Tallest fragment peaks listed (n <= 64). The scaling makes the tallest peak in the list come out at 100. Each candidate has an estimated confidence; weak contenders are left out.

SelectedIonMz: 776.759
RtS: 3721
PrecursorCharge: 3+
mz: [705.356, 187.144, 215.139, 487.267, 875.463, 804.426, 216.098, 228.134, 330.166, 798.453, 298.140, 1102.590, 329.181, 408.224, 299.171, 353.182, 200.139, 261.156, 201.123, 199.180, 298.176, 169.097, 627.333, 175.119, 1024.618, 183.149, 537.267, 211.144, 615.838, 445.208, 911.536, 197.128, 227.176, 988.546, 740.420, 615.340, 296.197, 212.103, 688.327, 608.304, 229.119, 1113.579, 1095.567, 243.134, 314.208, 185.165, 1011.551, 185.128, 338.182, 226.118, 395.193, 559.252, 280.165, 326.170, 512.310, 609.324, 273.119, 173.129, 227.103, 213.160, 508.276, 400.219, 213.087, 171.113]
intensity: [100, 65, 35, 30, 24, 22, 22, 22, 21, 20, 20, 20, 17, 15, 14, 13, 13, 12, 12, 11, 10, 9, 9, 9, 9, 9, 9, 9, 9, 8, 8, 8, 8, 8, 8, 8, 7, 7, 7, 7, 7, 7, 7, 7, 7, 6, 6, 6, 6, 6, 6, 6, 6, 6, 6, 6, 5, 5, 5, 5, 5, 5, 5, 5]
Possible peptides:
  TIDPLSLTGNTINLAVPAEFNK (confidence 0.99)
Calculated mass: 2327.2373 Da | Matched intensity: 78% | Protein match: Chromosomal replication initiator protein DnaA (dnaA, A3DHZ4) | Residues: 31-52 | Organism: Acetivibrio thermocellus
Explained peaks: internal-PA at 169.097 | internal-AV at 171.113 | internal-LS-CO at 173.129 | internal-PL-CO at 183.149 | internal-LA at 185.128 | a2 at 187.144 | b2-H2O at 197.128 | internal-IN-CO at 200.139 | internal-LS at 201.123 | internal-PL at 211.144 | internal-DP at 213.087 | b2 at 215.139 | internal-NT at 216.098 | internal-IN at 228.134 | internal-ID at 229.119 | y2 at 261.156 | internal-TGN at 273.119 | internal-PLS-H2O at 280.165 | internal-LSL-H2O at 296.197 | internal-PAE at 298.140 | internal-PLS at 298.176 | internal-NLA at 299.171 | internal-LSL at 314.208 | internal-IDP at 326.170 | internal-NTI at 329.181 | b3 at 330.166 | y6^2 at 353.182 | y3 at 408.224 | internal-PAEF at 445.208 | internal-PLSLT at 512.310 | y4 at 537.267 | internal-PAEFN at 559.252 | y5 at 608.304 | b6-H2O at 609.324 | b6 at 627.333 | y6-NH3 at 688.327 | y6 at 705.356 | b7 at 740.420 | y7 at 804.426 | y8 at 875.463 | y9 at 988.546 | b11-H2O at 1095.567 | y10 at 1102.590 | b11 at 1113.579

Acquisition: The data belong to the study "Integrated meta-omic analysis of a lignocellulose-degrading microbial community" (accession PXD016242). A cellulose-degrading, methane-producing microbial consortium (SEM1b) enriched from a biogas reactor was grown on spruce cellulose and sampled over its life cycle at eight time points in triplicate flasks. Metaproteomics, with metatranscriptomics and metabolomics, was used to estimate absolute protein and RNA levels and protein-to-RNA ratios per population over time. The sample: organism: SEM1b microbial consortium (Ruminiclostridium thermocellum, Coprothermobacter proteolyticus, Methanothermobacter thermautotrophicus and others); material: cells from culture; medium: spruce cellulose medium; time: 23 h. Digest: trypsin. Fragmentation was carried out by HCD, with Q Exactive as the instrument.